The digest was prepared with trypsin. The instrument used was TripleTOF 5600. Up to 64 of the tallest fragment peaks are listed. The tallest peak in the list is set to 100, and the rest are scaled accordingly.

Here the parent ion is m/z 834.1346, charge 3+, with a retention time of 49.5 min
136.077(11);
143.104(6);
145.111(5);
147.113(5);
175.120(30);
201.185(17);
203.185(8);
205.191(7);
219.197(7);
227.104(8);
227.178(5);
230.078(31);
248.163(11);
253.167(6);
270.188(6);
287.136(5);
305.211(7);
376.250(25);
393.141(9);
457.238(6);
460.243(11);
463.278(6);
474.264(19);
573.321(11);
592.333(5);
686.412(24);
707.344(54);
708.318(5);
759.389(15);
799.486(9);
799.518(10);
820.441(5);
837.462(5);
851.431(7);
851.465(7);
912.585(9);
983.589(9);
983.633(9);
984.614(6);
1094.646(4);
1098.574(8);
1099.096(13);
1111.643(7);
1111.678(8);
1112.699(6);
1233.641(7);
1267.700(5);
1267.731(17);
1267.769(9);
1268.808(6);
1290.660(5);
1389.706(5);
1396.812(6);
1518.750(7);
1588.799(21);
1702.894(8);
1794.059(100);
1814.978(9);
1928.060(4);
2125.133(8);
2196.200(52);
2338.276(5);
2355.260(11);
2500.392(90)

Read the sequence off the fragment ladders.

The neutral mass is 2499.382 Da for the 3+ precursor at m/z 834.1346.

Starting from water plus a proton (19.018), the y series reads from the C-terminus:
y1 175.120: +156.102 = R
y(n) 474.264: +299.144 = possibly L/I + W
y(n) 686.412: +212.148 = possibly L/I + V
y(n) 912.585: +226.173 = a mass that would fit L/I + L/I
y(n) 983.633: +71.048 = A
y(n) 1111.678: +128.045 = Q
y(n) 1267.769: +156.091 = possibly R, or G + V
y(n) 1396.812: +129.043 = E
y(n) 1794.059: +397.247 = an unread stretch
Interval from the last y ion to the full peptide (MH+): 706.33 = an unread stretch

b fragments, read from the N-terminus, starting with one proton (1.007):
b1 376.250: +375.243 = A with the terminal +304.21
b2 463.278: +87.028 = S
b3 592.333: +129.055 = E
b4 707.344: +115.011 = D
b5 820.441: +113.097 = L/I
b(n) 1233.641: +413.200 = an unread stretch
b(n) 1290.660: +57.019 = G
b(n) 1814.978: +524.318 = an unread stretch
b(n) 1928.060: +113.082 = L/I

b 820.441 plus y 1396.812 differs from the neutral mass plus two protons by 284.14 = possibly F + H, or Q + R
b 1290.660 plus y 1111.678 differs from the neutral mass plus two protons by 99.06 = V
b 1928.060 plus y 474.264 differs from the neutral mass plus two protons by 99.07 = V

Together the steps give [+304.2054]-ASEDL<gap 284.14>EGVQA<gap 226.173>LV<gap 299.144>R, with each open stretch written as its mass. I and L are not distinguished.

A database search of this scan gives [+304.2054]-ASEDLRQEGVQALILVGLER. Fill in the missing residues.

The gap of 284.14 is RQ, calculated 284.160.
The gap of 226.173 is LI, calculated 226.168.
The gap of 299.144 is GLE, calculated 299.148.
Total: 2499.396 Da calculated, 2499.382 Da from the precursor.

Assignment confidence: firm, 99%
Ion assignments: [(175.120, "y1"), (287.136, "y2-NH3"), (305.211, "cleaved tag"), (376.250, "b1"), (457.238, "y4-NH3"), (463.278, "b2"), (474.264, "y4"), (592.333, "b3"), (686.412, "y6"), (707.344, "b4"), (759.389, "b11^2+"), (799.518, "y7"), (820.441, "b5"), (851.465, "b13^2+"), (912.585, "y8"), (983.633, "y9"), (1094.646, "y10-NH3"), (1111.678, "y10"), (1233.641, "b8"), (1267.769, "y12"), (1290.660, "b9"), (1389.706, "b10"), (1396.812, "y13"), (1588.799, "b12"), (1794.059, "y16"), (1814.978, "b14"), (1928.060, "b15"), (2125.133, "y19"), (2500.392, "precursor")]